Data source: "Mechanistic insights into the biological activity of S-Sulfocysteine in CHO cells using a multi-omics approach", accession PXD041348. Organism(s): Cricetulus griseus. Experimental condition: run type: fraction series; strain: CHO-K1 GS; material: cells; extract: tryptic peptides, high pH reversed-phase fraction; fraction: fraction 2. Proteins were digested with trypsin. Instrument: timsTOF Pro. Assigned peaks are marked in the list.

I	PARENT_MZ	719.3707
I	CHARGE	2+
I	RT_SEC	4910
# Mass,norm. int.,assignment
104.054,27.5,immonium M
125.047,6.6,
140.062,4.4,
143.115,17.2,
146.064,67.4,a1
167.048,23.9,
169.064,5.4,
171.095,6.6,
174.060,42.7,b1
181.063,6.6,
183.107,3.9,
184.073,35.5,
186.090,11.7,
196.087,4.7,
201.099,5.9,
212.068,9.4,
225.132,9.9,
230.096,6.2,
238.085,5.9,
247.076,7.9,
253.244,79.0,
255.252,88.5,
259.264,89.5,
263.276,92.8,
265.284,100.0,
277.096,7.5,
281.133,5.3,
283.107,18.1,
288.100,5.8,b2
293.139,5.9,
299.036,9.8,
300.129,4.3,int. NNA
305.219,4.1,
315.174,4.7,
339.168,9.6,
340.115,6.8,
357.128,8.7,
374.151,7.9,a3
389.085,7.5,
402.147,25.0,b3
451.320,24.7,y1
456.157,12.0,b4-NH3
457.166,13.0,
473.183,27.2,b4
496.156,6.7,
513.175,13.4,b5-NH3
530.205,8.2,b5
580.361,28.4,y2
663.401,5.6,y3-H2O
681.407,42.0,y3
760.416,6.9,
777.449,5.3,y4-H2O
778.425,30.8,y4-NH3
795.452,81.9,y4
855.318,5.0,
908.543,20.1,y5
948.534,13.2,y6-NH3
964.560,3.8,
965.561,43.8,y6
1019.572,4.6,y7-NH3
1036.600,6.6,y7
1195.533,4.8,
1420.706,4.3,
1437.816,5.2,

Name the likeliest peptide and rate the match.
[+42.0106]-MNNAGLNTEK[+304.2071] (firm)

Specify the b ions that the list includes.
b1, b2, b3, b4 and b5.

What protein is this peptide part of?
Bleomycin hydrolase (A0A8C2LWQ4), residues 1 to 10; the same sequence is also encoded elsewhere (other genes: 1).

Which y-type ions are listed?
y1, y2, y3, y4, y5, y6 and y7.